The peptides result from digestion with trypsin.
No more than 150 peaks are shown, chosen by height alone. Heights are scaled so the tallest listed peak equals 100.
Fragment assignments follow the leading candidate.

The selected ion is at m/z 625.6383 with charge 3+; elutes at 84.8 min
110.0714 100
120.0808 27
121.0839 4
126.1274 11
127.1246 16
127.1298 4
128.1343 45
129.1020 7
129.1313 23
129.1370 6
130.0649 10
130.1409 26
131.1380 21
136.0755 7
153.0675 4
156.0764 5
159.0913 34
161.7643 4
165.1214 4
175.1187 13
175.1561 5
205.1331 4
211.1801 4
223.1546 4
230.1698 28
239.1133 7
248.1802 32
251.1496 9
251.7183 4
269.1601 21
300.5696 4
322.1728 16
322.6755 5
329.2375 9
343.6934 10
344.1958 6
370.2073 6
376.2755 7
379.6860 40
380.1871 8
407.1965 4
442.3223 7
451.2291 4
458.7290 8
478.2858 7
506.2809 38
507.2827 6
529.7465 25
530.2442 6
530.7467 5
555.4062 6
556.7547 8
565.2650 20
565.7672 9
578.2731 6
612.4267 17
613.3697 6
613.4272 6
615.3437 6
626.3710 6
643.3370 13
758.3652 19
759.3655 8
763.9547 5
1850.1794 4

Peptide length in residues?
Length: 14 residues.

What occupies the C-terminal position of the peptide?
Leucine or isoleucine, i.e. L/I.

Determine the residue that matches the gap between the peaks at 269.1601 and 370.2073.
Subtraction gives 101.0472, which matches the residue mass of threonine (T) (101.0477).

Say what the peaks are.
110.0714 = imm(H), 120.0808 = imm(F), 121.0839 = imm(F) iso1, 126.1274 = tag reporter, 127.1246 = tag reporter, 127.1298 = tag reporter, 128.1343 = tag reporter, 129.1313 = tag reporter, 129.1370 = tag reporter, 130.1409 = tag reporter, 131.1380 = tag reporter, 159.0913 = imm(W), 230.1698 = intact tag, 239.1133 = int TH, 251.1496 = y2-H2O, 269.1601 = y2, 322.1728 = b3++, 322.6755 = b3++ iso1, 370.2073 = y3, 379.6860 = b4++, 380.1871 = b4++ iso1, 478.2858 = a2, 506.2809 = b2, 507.2827 = b2 iso1, 529.7465 = b6++, 530.2442 = b6++ iso1, 530.7467 = b6++ iso2, 556.7547 = b7-NH3++, 565.2650 = b7++, 565.7672 = b7++ iso1, 615.3437 = a3, 643.3370 = b3, 758.3652 = b4, 759.3655 = b4 iso1

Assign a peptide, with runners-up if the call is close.
  (tmt)-FEHDWNAAFGTTHL	confident

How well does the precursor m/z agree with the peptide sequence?
That is an error of -1.0 ppm, since the calculated m/z is 625.6390.

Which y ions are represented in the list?
y2 and y3.

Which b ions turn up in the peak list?
b2, b3, b4, b6 and b7.

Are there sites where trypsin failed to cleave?
No site was missed.